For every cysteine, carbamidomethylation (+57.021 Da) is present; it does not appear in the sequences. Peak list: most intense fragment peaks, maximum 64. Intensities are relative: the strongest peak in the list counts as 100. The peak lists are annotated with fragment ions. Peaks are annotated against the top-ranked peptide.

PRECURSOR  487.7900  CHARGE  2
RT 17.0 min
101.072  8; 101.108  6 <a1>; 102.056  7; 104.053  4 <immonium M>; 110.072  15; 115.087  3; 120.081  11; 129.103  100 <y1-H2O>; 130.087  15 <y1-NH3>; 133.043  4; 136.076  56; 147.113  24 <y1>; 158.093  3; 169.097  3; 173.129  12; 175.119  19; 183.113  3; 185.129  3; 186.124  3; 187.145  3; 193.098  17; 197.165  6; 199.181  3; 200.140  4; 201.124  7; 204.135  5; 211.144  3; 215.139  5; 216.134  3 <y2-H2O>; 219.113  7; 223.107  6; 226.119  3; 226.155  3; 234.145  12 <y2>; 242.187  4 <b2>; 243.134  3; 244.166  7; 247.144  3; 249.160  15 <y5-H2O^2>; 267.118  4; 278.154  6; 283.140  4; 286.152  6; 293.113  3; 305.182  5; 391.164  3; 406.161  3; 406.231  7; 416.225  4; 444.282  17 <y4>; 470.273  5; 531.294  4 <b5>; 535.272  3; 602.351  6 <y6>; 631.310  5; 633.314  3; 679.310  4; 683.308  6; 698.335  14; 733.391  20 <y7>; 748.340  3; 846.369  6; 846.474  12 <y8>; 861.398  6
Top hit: KLMSAPLSK - 99%
Modified residues: none | Calculated monoisotopic mass: 973.5630 Da | Error: +2.5 ppm | Cleavages seen: 6 of 8 | Precursor neutral mass: 973.565 Da

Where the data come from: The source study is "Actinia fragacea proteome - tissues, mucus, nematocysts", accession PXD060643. The sample originates from Actinia fragacea. Sample conditions: extract: SDT buffer protein extract, trypsin digest. Digestion of the proteins employed trypsin. Instrument and fragmentation method: Q Exactive HF, HCD.